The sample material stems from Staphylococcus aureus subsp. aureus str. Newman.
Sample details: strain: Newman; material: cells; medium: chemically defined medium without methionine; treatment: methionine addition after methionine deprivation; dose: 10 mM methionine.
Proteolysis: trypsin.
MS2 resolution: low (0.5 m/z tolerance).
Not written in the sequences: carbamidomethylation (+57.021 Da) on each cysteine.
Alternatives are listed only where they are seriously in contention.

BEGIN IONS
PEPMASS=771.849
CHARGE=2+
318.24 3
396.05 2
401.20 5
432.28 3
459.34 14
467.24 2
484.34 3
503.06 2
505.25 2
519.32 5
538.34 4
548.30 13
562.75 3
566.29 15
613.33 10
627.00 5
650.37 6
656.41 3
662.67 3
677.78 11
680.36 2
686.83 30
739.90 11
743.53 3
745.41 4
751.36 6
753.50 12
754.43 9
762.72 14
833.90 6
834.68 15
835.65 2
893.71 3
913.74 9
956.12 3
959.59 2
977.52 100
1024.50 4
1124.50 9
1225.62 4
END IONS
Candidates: {"AVFTM[Oxidation]PETMSQER": "99%"}
PTMs: oxidation on M5; Calculated mass: 1541.6854 Da; Matched intensity: 68%; Backbone bonds with an ion: 8 of 12; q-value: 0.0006
Peak identities: b3+ 318.24, b4-H2O+ 401.20, y3+ 432.28, y4+ 519.32, a5+ 538.34, b5-H2O+ 548.30, y9++ 562.75, b5+ 566.29, y10++ 613.33, y5+ 650.37, y11-H2O++ 677.78, y11++ 686.83, y6+ 751.36, parent-H2O++ 762.72, y8-H2O+ 959.59, y8+ 977.52, b9+ 1024.50, y9+ 1124.50, y10+ 1225.62